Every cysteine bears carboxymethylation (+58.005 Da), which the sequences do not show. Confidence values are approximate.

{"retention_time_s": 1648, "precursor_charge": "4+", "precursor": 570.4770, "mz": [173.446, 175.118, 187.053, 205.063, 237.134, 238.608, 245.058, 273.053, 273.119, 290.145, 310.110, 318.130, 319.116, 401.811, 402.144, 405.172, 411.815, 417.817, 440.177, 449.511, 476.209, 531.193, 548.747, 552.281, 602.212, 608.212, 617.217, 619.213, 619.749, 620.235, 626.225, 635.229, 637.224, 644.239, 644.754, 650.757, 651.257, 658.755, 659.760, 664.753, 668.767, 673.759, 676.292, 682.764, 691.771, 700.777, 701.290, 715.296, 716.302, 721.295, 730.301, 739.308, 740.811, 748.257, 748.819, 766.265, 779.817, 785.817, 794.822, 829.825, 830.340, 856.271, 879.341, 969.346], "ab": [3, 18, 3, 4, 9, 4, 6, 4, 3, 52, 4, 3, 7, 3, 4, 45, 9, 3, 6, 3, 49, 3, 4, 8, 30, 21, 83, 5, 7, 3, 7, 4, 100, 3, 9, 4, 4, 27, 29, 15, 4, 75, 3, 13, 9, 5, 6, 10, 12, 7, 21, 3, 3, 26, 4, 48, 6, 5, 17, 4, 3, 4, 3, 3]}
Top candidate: VHK[Hex]ECCHGDLLECADDR (prob. 80%)
Ion assignments:
ion	m/z
y5	637.224
y2	290.145
y4	476.209
y6	766.265
y3	405.172
y6-H2O	748.257
y1	175.118
b2	237.134
b10-H2O^2	691.771
y5^2	319.116
y7^2	440.177
b10^2	700.777
y5-H2O	619.213
y5-H2O^2	310.110
y4^2	238.608
b9-H2O^2	635.229
b9^2	644.239
b5^3	273.119
y7	879.341

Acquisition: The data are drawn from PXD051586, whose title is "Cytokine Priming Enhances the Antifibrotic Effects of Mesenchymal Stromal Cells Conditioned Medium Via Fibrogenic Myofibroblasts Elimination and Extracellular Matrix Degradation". The specimen is from Homo sapiens. Sample details: strain: adipose-derived mesenchymal stromal cells; material: conditioned medium; treatment: none (resting); extract: proteins retained on 3 kDa filter. Digested with trypsin. Instrument: Orbitrap Fusion.